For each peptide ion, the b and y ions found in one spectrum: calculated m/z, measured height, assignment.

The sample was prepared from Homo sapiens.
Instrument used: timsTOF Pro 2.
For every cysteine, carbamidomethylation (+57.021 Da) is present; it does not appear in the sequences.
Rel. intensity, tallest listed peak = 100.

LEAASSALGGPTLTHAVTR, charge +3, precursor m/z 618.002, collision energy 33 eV
292.169 96 y5++
314.171 66 b3+
375.235 43 y3+
446.272 90 y4+
472.240 61 b5+
498.285 67 y9++
526.796 86 y10++
555.307 51 y11++
583.331 9 y5+
611.849 89 y12++
630.309 61 b7+
684.379 52 y6+
690.883 98 y14++
734.399 62 y15++
743.393 42 b8+
769.918 100 y16++
797.463 57 y7+
800.415 45 b9+
805.436 47 y17++
857.436 50 b10+
898.510 34 y8+
995.563 65 y9+
1052.585 40 y10+
1109.606 62 y11+
1222.690 43 y12+

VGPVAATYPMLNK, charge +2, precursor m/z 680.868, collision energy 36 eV
254.150 100 b3+
353.218 49 b4+
374.240 52 y3+
495.293 19 b6+
505.280 5 y4+
602.333 56 y5+
765.396 28 y6+
866.444 10 y7+
937.481 40 y8+
987.497 29 b10+
1008.518 32 y9+
1107.587 20 y10+
1204.639 13 y11+
1261.661 45 y12+

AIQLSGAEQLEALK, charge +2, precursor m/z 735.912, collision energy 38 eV
260.197 28 y2+
313.187 71 b3+
331.234 28 y3+
426.271 18 b4+
460.277 40 y4+
513.303 21 b5+
570.325 31 b6+
573.361 22 y5+
641.362 42 b7+
701.419 18 y6+
770.404 18 b8+
830.462 22 y7+
898.463 30 b9+
901.499 21 y8+
958.520 39 y9+
1011.547 21 b10+
1045.552 100 y10+
1140.589 7 b11+
1158.636 29 y11+
1286.695 15 y12+

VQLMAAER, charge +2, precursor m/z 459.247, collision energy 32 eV
341.218 73 b3+
375.199 71 y3+
446.236 60 y4+
577.276 100 y5+
690.360 79 y6+
818.419 74 y7+

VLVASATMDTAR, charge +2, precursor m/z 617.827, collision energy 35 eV
213.160 68 b2+
312.228 34 b3+
347.204 55 y3+
462.231 48 y4+
593.271 46 y5+
694.319 100 y6+
765.356 62 y7+
773.423 41 b8+
852.388 51 y8+
923.425 57 y9+
1022.494 66 y10+
1135.578 18 y11+

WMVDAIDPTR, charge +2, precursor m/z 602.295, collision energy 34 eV
318.127 14 b2+
373.219 100 y3+
417.195 26 b3+
488.246 38 y4+
601.330 26 y5+
672.367 28 y6+
787.394 75 y7+
886.463 34 y8+
1017.503 37 y9+

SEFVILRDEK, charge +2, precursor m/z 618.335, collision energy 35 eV
217.082 17 b2+
364.150 44 b3+
391.182 13 y3+
463.219 16 b4+
547.283 21 y4+
576.303 5 b5+
660.367 39 y5+
689.387 5 b6+
773.452 100 y6+
845.488 7 b7+
872.520 69 y7+
960.515 22 b8+
1019.588 32 y8+
1089.557 19 b9+
1148.631 9 y9+

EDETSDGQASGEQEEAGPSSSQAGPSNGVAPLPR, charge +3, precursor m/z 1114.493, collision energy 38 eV
272.172 62 y2+
482.309 70 y4+
504.285 49 y10++
532.796 48 y11++
553.346 77 y5+
562.199 45 b5+
568.315 54 y12++
632.344 60 y13++
652.414 17 y6+
677.226 44 b6+
709.436 50 y7+
719.376 62 y15++
811.418 75 y17++
823.478 42 y8+
839.929 46 y18++
862.306 10 b8+
875.448 71 y19++
933.343 74 b9+
939.969 40 y20++
1004.490 52 y21++
1007.563 18 y10+
1020.375 7 b10+
1064.585 52 y11+
1077.397 28 b11+
1133.041 100 y23++
1135.622 40 y12+
1161.552 93 y24++
1205.068 63 y25++
1206.439 49 b12+
1240.586 72 y26++
1334.498 31 b13+
1390.640 52 y29++
1463.541 56 b14+
1592.583 40 b15+
1663.620 21 b16+

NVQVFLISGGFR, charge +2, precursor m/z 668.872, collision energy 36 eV
342.177 51 b3+
436.230 20 y4+
441.246 34 b4+
523.262 49 y5+
588.314 15 b5+
636.346 100 y6+
701.398 9 b6+
749.430 36 y7+
896.499 85 y8+
995.567 14 y9+
1123.626 20 y10+

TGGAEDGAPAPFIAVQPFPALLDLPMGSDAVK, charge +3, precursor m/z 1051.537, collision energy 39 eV
432.245 20 y4+
659.263 28 b8+
707.339 35 y7+
713.884 33 y14++
756.316 23 b9+
804.392 31 y8+
827.353 26 b10+
835.945 100 y16++
899.974 33 y17++
985.027 47 y19++
1032.503 31 y10+
1071.474 17 b12+
1163.629 35 y22++
1184.558 27 b13+
1247.674 22 y24++
1258.671 15 y12+
1311.704 23 y26++
1329.708 25 y13+
1354.664 17 b15+
1426.761 11 y14+
1482.722 20 b16+
1670.882 24 y16+

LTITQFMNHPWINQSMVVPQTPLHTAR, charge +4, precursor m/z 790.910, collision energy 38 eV
328.223 22 b3+
347.703 100 y6++
429.271 53 b4+
462.257 59 y8++
510.783 44 y9++
560.317 38 y10++
592.300 41 b10++
694.399 47 y6+
718.888 51 y13++
795.447 23 y7+
839.938 22 y15++
906.448 35 b15++
923.506 35 y8+
1020.559 57 y9+
1038.046 25 y18++
1086.540 17 b9+
1119.627 5 y10+
1218.695 21 y11+

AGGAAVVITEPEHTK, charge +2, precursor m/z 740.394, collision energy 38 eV
257.124 78 b4+
328.162 64 b5+
385.219 30 y3+
427.230 93 b6+
514.262 22 y4+
526.298 47 b7+
611.315 100 y5+
639.382 20 b8+
740.357 60 y6+
740.430 29 b9+
841.405 75 y7+
869.473 5 b10+
954.489 62 y8+
966.525 22 b11+
1053.557 59 y9+
1152.626 45 y10+
1223.663 20 y11+
1294.700 12 y12+
1333.675 14 b14+